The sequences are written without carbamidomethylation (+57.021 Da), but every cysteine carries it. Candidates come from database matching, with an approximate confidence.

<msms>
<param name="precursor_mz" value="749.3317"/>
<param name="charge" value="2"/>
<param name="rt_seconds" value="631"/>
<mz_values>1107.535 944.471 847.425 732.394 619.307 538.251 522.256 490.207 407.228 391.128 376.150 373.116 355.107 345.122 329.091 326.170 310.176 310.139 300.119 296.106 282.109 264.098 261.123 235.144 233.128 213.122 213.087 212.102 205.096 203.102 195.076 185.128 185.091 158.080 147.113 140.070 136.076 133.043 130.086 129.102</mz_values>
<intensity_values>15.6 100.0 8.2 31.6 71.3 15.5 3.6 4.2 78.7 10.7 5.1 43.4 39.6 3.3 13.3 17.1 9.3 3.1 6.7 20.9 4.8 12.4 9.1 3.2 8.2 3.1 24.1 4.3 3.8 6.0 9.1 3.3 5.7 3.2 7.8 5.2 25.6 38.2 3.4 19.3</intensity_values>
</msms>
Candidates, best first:
* ETCYPDIPDPYK, probability 99%
Modified residues: only the fixed ones
Calculated monoisotopic mass: 1496.6493 Da
Error: -0.3 ppm
Intensity explained: 79%
Observed mass: 1496.649 Da
Explained peaks: 129.10 [y1-H2O], 130.09 [y1-NH3], 133.04 [immonium C(cam)], 136.08 [immonium Y], 147.11 [y1], 203.10 [a2], 213.09 [b2-H2O], 233.13 [int(YP-CO)], 261.12 [int(YP)], 310.14 [int(PDP)], 310.18 [y2], 326.17 [int(PDI)], 373.12 [b3-H2O], 376.15 [int(YPD)], 391.13 [b3], 407.23 [y3], 522.26 [y4], 538.25 [int(PDIPD)], 619.31 [y5], 732.39 [y6], 847.43 [y7], 944.47 [y8], 1107.54 [y9]

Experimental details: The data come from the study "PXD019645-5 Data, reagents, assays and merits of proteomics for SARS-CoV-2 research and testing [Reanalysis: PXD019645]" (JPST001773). Proteolytic enzyme: trypsin. The instrument used was Orbitrap Fusion Lumos.